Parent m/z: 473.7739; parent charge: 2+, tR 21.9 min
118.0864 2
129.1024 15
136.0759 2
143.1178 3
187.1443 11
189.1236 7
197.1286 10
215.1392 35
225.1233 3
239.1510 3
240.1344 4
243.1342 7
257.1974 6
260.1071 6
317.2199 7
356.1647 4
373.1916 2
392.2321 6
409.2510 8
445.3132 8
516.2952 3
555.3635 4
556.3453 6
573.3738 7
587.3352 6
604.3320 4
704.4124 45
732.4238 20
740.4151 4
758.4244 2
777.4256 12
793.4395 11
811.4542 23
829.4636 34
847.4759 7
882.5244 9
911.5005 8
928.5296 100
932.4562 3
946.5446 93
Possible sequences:
  ELMQKKAV (prob. 99%)
Mods: none
Error: +1.6 ppm
Explained intensity: 55%
Bonds covered: 7 of 7
From protein: Protein O-mannosyl-transferase TMTC4 (TMTC4, Q5T4D3)
Precursor neutral mass: 945.533 Da
Residues the ladder does not order: none
Assignments: y1 118.09; y2 189.12; a2 215.14; b2-H2O 225.12; b2 243.13; y3 317.22; b3-H2O 356.16; internal LMQ 373.19; y7 2+ 409.25; y4 445.31; internal MQKK 516.30; y5-NH3 556.35; y5 573.37; y6 704.41; b6-H2O 740.42; b6 758.42; b7-H2O 811.45; b7 829.46; prec 946.54

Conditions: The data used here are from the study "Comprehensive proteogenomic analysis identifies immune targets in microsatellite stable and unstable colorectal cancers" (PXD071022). Organism: Homo sapiens. Sample conditions: material: primary tumor tissue (colon); clinical group: colorectal signet ring cell carcinoma; extract: HLA class I peptides (W6/32 immunoprecipitation). The peptides were analyzed without enzymatic digestion. The instrument used was Orbitrap Ascend.